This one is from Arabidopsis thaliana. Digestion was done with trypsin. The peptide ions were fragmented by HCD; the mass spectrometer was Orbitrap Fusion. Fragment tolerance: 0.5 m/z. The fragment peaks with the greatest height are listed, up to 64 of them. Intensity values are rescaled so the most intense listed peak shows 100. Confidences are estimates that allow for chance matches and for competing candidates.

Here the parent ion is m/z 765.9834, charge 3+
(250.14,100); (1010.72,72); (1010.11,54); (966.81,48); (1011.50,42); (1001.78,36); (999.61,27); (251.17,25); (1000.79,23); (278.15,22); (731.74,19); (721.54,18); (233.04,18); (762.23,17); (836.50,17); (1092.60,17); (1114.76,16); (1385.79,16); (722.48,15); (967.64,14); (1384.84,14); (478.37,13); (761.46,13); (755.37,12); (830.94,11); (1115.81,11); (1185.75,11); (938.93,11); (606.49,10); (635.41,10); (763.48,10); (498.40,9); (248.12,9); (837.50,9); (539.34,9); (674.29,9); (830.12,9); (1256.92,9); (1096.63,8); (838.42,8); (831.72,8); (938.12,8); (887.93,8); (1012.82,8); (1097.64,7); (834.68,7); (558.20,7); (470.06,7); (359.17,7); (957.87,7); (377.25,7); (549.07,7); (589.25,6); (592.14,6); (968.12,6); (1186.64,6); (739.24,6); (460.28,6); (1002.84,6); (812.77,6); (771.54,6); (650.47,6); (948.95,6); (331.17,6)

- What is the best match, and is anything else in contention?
  NYSGTDHHGAAADYDDQTETK
Match probability: 0.99

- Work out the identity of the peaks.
  377.25,y3
478.37,y4
606.49,y5
721.54,y6
836.50,y7
999.61,y8
1114.76,y9
1185.75,y10
1384.84,y13
761.46,y14^2
830.12,y15^2
938.12,y17^2
966.81,y18^2
1010.11,y19^2
278.15,b2
1096.63,y9-H2O
250.14,a2
837.50,y7 iso1
1115.81,y9 iso1
1186.64,y10 iso1

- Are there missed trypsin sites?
  None were missed.

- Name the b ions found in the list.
  b2.